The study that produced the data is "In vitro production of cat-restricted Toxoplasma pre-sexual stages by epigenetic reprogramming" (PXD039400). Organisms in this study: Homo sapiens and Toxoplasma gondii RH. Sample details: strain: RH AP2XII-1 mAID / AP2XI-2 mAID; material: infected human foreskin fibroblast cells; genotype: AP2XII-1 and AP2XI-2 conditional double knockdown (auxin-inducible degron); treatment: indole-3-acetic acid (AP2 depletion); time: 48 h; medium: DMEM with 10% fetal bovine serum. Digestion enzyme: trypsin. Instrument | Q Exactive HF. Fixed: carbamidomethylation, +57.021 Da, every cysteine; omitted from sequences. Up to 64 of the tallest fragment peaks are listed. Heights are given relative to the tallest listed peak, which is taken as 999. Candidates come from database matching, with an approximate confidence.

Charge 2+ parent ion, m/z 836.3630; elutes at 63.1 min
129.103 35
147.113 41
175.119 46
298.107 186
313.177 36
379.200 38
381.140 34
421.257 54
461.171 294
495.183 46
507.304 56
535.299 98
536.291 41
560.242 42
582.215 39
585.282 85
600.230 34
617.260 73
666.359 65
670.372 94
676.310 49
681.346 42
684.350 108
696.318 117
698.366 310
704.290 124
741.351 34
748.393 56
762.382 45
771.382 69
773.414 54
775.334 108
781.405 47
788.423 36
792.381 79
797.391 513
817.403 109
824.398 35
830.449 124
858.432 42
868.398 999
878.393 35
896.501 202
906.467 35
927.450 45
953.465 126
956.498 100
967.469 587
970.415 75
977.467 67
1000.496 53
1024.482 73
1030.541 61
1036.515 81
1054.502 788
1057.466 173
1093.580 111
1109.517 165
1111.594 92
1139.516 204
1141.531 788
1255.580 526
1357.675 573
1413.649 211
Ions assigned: 175.119 [y1] | 298.107 [b3-H2O] | 421.257 [y3] | 600.230 [b6-H2O] | 696.318 [y5] | 868.398 [y7] | 967.469 [y8] | 1054.502 [y9] | 1141.531 [y10] | 1255.580 [y11] | 1413.649 [y13]
Putative peptide: EEGTNSSVATCDVFR
Assignment confidence: probable
Other candidates: none
Modified residues: only the fixed ones
Elemental formula: C67H106N20O28S
Monoisotopic mass: 1670.7206 Da
Precursor mass error: -5.5 ppm
Cleavages seen: 9 of 14
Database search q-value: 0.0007
Source protein: Kelch motif domain-containing protein (BN1205_045600, A0A125YTK6)
Protein positions: 441-455
Taxon: Toxoplasma gondii
Neutral mass: 1670.711 Da